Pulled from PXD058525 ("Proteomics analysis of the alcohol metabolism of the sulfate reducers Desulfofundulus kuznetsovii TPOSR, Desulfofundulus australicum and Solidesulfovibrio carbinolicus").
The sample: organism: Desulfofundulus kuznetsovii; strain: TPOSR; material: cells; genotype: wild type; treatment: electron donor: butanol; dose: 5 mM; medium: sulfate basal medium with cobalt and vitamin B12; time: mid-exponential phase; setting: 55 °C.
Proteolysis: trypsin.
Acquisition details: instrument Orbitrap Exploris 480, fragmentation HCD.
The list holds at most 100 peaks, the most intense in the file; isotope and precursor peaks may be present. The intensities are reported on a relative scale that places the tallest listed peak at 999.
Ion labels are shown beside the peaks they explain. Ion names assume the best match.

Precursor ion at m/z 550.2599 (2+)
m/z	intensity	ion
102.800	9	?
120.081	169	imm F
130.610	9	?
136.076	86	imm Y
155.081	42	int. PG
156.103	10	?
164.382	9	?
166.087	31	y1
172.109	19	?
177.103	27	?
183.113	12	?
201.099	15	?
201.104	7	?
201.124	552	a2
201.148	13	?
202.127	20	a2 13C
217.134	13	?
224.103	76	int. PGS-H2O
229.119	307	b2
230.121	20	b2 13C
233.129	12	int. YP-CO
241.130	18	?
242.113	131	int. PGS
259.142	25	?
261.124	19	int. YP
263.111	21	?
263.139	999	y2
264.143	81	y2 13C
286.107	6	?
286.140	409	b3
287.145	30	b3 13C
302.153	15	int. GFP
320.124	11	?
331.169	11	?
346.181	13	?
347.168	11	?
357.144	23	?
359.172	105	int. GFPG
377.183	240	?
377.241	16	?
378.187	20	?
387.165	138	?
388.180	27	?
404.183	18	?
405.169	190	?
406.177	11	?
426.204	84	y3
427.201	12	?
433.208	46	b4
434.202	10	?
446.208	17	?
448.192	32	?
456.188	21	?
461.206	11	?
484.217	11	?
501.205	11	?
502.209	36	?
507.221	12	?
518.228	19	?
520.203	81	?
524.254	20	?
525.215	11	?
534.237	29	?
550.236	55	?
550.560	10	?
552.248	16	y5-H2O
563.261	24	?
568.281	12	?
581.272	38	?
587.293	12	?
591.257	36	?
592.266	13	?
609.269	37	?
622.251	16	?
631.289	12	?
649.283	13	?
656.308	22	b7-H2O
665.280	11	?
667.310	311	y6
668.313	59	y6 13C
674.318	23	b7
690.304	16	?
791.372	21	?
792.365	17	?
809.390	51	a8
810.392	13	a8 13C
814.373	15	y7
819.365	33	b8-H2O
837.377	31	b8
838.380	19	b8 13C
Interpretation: DLGFPGSYPF [firm]
Modified residues: none; Share of listed intensity explained: 70%; Neutral mass: 1098.505 Da; Cleavage: one end was not made by the enzyme